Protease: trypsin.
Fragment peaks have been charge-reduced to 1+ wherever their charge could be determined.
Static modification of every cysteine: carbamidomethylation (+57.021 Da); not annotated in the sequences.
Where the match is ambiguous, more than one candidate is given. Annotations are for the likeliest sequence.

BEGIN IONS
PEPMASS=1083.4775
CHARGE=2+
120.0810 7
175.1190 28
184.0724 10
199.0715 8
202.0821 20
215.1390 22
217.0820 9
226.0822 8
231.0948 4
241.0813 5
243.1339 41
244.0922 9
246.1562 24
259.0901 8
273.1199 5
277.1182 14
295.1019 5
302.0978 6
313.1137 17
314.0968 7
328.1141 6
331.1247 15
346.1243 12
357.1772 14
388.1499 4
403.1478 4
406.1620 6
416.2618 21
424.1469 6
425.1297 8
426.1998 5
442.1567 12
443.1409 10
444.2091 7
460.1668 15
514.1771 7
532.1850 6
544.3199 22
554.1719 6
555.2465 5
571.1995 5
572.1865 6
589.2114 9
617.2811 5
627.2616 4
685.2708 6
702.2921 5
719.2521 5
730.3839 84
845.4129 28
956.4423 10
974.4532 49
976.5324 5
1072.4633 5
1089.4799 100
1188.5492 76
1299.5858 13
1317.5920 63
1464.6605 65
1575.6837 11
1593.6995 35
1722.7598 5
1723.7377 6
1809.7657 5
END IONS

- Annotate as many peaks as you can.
  175.1190  y1
246.1562  y2
416.2618  y4
544.3199  y5
730.3839  y7
845.4129  y8
974.4532  y9
1089.4799  y10
1188.5492  y11
1317.5920  y12
1464.6605  y13
1593.6995  y14
1722.7598  y15
1809.7657  y16
243.1339  b2
357.1772  b3
444.2091  b4
702.2921  b6
956.4423  y9-H2O
1072.4633  y10-NH3
1299.5858  y12-H2O
1575.6837  y14-H2O
426.1998  b4-H2O
555.2465  b5-H2O
685.2708  b6-NH3
215.1390  a2
184.0724  int. NS-H2O
199.0715  int. SE-H2O
202.0821  int. NS
217.0820  int. SE
226.0822  int. EN-H2O
241.0813  int. EE-H2O
244.0922  int. EN
259.0901  int. EE
277.1182  int. EF
302.0978  int. EDG
313.1137  int. ENS-H2O
328.1141  int. SEE-H2O
331.1247  int. ENS
346.1243  int. SEE
388.1499  int. EEF-H2O
406.1620  int. EEF
460.1668  int. ENSE
120.0810  imm(F)

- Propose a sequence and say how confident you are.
  IENSEEFEVDEDGEQGIAR
How sure: near certain, 99%

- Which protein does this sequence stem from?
  RNA-binding protein 8A (LOC118279860, A0A2H1W6J9, Spodoptera frugiperda), residues 7 to 25 (not unique: other genes encoding it, 1).

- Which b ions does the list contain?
  b2, b3, b4 and b6.